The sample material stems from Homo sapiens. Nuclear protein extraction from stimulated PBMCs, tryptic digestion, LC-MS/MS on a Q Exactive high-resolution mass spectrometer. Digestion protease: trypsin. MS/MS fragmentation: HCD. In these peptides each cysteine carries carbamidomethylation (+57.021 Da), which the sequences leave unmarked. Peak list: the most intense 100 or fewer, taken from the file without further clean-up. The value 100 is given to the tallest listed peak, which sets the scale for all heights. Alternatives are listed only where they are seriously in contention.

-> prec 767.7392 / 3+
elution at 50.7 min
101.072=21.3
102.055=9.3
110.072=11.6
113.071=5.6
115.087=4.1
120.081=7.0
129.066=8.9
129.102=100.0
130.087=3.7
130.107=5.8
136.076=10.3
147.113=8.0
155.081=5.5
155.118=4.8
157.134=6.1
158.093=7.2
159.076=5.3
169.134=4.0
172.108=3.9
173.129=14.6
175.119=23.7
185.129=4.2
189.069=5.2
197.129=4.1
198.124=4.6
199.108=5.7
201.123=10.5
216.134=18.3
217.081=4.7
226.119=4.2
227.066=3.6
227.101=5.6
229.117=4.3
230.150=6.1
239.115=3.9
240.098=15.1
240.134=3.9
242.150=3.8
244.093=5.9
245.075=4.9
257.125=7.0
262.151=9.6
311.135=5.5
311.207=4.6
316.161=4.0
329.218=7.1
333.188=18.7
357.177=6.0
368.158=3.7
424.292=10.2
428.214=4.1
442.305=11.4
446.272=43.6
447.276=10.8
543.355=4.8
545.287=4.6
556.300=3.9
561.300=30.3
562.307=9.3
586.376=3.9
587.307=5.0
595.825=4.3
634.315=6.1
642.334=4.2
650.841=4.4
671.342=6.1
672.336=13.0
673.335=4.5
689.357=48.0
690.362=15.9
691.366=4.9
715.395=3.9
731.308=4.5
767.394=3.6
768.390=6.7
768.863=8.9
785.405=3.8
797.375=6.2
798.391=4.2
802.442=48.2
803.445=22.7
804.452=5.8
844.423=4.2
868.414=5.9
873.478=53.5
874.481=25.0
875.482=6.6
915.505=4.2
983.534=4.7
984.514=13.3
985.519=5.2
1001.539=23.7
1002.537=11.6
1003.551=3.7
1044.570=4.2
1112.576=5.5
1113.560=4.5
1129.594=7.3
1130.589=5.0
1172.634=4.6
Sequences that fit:
1) LSKLTKEDEQQQALQDIASR: 0.99
Modified residues: none; Formula: C96H165N29O36; Precursor mass error: -0.6 ppm; Explained intensity: 67%; Cleavages seen: 14 of 19; Source protein: DNA ligase 3 (LIG3, P49916); Residues: 384-403; Observed mass: 2300.196 Da
Fragment matches: 873.478 -> y8+ | 802.442 -> y7+ | 689.357 -> y6+ | 446.272 -> y4+ | 561.300 -> y5+ | 874.481 -> y8+ isotope | 175.119 -> y1+ | 1001.539 -> y9+ | 803.445 -> y7+ isotope | 101.072 -> imm Q | 333.188 -> y3+ | 216.134 -> internal SK | 690.362 -> y6+ isotope | 173.129 -> a2+ | 984.514 -> y9-NH3+ | 672.336 -> y6-NH3+ | 1002.537 -> y9+ isotope | 442.305 -> b4+ | 447.276 -> y4+ isotope | 201.123 -> b2+ | 424.292 -> b4-H2O+ | 262.151 -> y2+ | 102.055 -> imm E | 562.307 -> y5+ isotope | 1129.594 -> y10+ | 158.093 -> y1-NH3+ | 329.218 -> b3+ | 257.125 -> internal QQ | 875.482 -> y8+ 2nd isotope | 157.134 -> internal AL-CO | 671.342 -> y6-H2O+ | 230.150 -> internal TK | 357.177 -> internal LQD | 244.093 -> internal QD | 804.452 -> y7+ 2nd isotope | 1112.576 -> y10-NH3+ | 159.076 -> internal AS | 985.519 -> y9-NH3+ isotope | 1130.589 -> y10+ isotope | 691.366 -> y6+ 2nd isotope | 245.075 -> internal ED | 543.355 -> b5+ | 217.081 -> internal ED-CO | 983.534 -> y9-H2O+ | 311.207 -> b3-H2O+ | 198.124 -> internal SK-H2O | 673.335 -> y6-NH3+ isotope | 650.841 -> b11++ | 229.117 -> internal DI | 642.334 -> b11-NH3++ | 185.129 -> internal AL | 428.214 -> internal ALQD | 316.161 -> y3-NH3+ | 556.300 -> y10-H2O++ | 242.150 -> internal LQ | 227.066 -> internal ED-H2O